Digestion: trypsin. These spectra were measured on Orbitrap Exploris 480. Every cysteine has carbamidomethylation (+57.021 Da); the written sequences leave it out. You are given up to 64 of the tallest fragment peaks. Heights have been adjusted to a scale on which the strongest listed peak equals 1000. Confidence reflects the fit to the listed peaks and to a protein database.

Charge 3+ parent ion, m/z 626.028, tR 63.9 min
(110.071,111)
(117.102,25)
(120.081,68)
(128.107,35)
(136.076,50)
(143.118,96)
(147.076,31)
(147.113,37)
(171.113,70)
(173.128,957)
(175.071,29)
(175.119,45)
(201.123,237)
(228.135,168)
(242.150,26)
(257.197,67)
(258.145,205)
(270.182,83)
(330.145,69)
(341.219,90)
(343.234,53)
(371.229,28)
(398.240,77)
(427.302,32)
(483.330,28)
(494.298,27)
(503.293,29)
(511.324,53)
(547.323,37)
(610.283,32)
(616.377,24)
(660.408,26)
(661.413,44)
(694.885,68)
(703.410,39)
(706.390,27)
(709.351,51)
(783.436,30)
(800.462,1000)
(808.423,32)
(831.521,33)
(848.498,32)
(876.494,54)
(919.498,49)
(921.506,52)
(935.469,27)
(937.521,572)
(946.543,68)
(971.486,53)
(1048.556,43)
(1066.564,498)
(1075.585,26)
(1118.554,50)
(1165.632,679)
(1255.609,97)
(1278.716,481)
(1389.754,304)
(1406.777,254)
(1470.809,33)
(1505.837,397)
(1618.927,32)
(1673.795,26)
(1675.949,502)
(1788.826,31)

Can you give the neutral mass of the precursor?
Result 1875.062 Da; calc: (m/z − 1.00728) × 3.

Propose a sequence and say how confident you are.
#1 TVGIVQIVEHPSLNTIR | 0.99

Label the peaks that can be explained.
{"immonium H": 110.071, "GI-CO internal": 143.118, "GI internal": 171.113, "a2": 173.128, "y1": 175.119, "b2": 201.123, "VQ internal": 228.135, "QI internal": 242.150, "b3": 258.145, "VGI internal": 270.182, "IVQ internal": 341.219, "a4": 343.234, "b4": 371.229, "GIVQ internal": 398.240, "y4": 503.293, "y5": 616.377, "y12-H2O 2+": 694.885, "y6": 703.410, "y7-NH3": 783.436, "y7": 800.462, "y8": 937.521, "y9-H2O": 1048.556, "y9": 1066.564, "y10": 1165.632, "y11": 1278.716, "y12-NH3": 1389.754, "y12": 1406.777, "y13": 1505.837, "y14": 1618.927, "y15": 1675.949}

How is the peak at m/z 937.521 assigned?
The annotation at m/z 937.521 is y8, which stands for the last 8 residues (HPSLNTIR), charge 1+.

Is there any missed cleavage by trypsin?
There are none.